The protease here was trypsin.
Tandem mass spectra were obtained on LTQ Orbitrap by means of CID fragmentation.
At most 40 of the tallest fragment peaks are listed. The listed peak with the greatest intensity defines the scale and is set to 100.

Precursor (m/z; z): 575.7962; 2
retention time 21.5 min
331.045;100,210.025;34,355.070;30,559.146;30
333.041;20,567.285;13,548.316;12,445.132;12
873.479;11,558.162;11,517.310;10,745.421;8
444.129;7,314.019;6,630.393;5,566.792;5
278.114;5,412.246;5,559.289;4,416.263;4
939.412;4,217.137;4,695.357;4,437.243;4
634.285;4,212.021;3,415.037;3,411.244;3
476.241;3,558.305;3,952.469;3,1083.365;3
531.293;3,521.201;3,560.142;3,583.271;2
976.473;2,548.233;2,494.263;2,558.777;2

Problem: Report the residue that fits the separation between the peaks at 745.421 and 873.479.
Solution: The residue matching the gap of 128.058 is glutamine (Q), residue mass 128.059.

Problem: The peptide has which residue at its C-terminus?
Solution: That is arginine (R).

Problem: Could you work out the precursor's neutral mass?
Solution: (m/z − 1.00728) × 2 = 1149.578 Da.

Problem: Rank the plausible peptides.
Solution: YNQDLTQIR
Probability correct: 99%

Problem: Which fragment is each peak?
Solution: 278.114 b2, 416.263 y3, 437.243 y7(2+), 494.263 y8(2+), 517.310 y4, 521.201 b4, 566.792 precursor-H2O(2+), 567.285 precursor-NH3(2+), 630.393 y5, 634.285 b5, 745.421 y6, 873.479 y7, 976.473 b8